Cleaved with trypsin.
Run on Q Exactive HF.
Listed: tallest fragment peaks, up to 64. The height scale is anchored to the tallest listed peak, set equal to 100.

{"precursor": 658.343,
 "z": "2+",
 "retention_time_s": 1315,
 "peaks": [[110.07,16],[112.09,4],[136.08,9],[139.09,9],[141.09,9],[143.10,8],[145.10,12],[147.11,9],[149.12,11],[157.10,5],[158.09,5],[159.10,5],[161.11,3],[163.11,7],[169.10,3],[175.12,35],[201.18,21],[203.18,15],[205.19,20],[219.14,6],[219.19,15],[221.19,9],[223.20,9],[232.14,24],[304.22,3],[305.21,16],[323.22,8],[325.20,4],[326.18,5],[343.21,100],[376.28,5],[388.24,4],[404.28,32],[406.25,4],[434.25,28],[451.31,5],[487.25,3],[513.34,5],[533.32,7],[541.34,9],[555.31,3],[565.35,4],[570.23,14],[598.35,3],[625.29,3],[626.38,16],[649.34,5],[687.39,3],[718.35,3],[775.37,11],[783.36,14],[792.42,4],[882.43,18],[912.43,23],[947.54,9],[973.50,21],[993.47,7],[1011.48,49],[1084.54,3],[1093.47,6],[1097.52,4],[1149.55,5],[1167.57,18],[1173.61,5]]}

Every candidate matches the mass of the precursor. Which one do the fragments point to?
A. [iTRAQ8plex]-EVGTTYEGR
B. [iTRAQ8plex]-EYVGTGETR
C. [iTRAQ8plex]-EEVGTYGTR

The answer is [iTRAQ8plex]-EVGTTYEGR, option A. The counts of b and y ions that match are 8 for A, 3 for B and 3 for C.

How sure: 98%
Ion assignments: imm R-NH3 112.09, imm Y 136.08, y1-NH3 158.09, y1 175.12, y2 232.14, a1 406.25, b1 434.25, b2 533.32, y5 625.29, p-H2O++ 649.34, y7 783.36, b5 792.42, y8 882.43, b7 1084.54